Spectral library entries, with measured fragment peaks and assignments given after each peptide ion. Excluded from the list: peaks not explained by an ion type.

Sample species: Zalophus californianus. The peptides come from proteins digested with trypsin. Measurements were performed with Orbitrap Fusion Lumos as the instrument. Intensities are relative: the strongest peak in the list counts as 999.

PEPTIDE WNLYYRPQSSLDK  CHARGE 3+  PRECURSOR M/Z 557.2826
101.071 190 imm. Q
129.102 331 y1-H2O
130.086 258 y1-NH3
136.075 635 imm. Y
147.112 417 y1
159.091 999 imm. W
200.140 211 int. NL-CO
201.123 180 int. SL
228.134 192 int. NL
262.140 289 y2
284.103 457 b2-NH3
301.130 232 b2
547.295 445 y9^2
628.819 508 y10^2
685.360 426 y11^2
733.870 139 y12-NH3^2
742.390 270 y12^2
1093.557 147 y9
Est. probability: 99%